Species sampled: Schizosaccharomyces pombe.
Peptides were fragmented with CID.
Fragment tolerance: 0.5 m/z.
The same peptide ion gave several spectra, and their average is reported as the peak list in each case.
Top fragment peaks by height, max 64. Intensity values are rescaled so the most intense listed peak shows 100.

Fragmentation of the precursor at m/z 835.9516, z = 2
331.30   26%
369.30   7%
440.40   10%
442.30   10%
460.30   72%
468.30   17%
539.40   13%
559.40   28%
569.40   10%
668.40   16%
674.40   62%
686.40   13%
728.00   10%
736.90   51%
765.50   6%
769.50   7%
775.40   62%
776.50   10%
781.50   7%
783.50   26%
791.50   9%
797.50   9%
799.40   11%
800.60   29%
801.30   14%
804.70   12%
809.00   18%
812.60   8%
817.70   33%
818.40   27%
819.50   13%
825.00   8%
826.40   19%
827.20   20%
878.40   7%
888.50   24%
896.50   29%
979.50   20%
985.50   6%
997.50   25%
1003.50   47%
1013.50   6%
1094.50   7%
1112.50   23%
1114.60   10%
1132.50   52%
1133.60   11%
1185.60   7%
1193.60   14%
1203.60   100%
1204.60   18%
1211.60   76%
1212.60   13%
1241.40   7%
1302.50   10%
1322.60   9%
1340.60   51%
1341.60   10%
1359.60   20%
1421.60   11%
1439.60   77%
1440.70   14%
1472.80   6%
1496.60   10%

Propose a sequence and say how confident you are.
VVLGVAEDLTDVEVGR (very high, 99%)

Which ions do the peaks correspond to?
331.30 y3, 369.30 b4, 440.40 a5, 442.30 y4-18, 460.30 y4, 468.30 b5, 539.40 b6, 559.40 y5, 668.40 b7, 674.40 y6, 736.90 y14^2+, 765.50 b8-18, 775.40 y7, 776.50 y7 isotope, 783.50 b8, 827.20 precursor-18^2+, 878.40 b9-18, 888.50 y8, 896.50 b9, 979.50 b10-18, 985.50 y9-18, 997.50 b10, 1003.50 y9, 1094.50 b11-18, 1112.50 b11, 1114.60 y10-18, 1132.50 y10, 1133.60 y10 isotope, 1185.60 y11-18, 1193.60 b12-18, 1203.60 y11, 1204.60 y11 isotope, 1211.60 b12, 1212.60 b12 isotope, 1302.50 y12, 1322.60 b13-18, 1340.60 b13, 1341.60 b13 isotope, 1359.60 y13, 1421.60 b14-18, 1439.60 b14, 1440.70 b14 isotope, 1472.80 y14, 1496.60 b15

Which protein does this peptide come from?
Probable DNA-directed RNA polymerase I subunit RPA2 (rpa2, Q9P7X8), residues 313 to 328.

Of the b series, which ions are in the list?
b4, b5, b6, b7, b8, b9, b10, b11, b12, b13, b14 and b15.

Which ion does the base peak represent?
The identity of the m/z 1203.60 peak is y11: the last 11 residues (AEDLTDVEVGR), charge 1+.